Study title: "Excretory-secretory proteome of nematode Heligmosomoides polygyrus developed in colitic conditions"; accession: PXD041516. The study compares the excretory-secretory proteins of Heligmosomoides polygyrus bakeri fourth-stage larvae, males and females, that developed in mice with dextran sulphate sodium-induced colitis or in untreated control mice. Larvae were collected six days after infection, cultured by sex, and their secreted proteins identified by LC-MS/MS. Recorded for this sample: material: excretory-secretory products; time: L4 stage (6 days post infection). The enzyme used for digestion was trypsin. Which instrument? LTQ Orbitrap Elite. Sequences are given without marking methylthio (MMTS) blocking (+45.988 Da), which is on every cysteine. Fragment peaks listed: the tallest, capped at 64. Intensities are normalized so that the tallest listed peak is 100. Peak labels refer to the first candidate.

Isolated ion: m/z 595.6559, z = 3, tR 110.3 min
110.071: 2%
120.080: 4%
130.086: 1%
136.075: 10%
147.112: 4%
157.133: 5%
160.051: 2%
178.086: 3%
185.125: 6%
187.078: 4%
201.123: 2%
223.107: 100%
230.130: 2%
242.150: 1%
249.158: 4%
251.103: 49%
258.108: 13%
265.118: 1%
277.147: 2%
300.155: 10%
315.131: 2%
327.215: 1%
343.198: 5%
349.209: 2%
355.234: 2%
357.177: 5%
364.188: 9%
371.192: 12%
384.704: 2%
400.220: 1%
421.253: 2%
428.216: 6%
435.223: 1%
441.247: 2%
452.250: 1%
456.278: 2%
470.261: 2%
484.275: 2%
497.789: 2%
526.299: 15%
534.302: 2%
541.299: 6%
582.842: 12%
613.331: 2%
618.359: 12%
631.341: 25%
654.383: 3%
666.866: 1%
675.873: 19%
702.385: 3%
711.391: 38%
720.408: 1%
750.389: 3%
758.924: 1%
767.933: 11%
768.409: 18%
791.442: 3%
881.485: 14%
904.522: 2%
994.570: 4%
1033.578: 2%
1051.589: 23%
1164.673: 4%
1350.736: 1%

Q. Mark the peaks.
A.
mz,ion
147.11,y1
349.21,y3
631.34,y6
384.70,y7^2
881.49,y8
441.25,y8^2
994.57,y9
497.79,y9^2
1051.59,y10
526.30,y10^2
1164.67,y11
582.84,y11^2
618.36,y12^2
1350.74,y13
675.87,y13^2
711.39,y14^2
767.93,y15^2
251.10,b2
364.19,b3
435.22,b4
130.09,y1-17
613.33,y6-18
750.39,y7-18
1033.58,y10-18
666.87,y13-18^2
702.39,y14-18^2
758.92,y15-18^2
223.11,a2
242.15,internal AIG
258.11,internal ADA
300.16,internal IAD
355.23,internal AIGI
357.18,internal DAIG
371.19,internal IADA
421.25,internal GILH
110.07,H immonium
136.08,Y immonium

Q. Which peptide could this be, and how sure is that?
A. SYIADAIGILHPNATTK (prob. 99%)

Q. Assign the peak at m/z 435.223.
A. m/z: 435.223 | Ion: b4 | Description: the first 4 residues (SYIA), charge 1+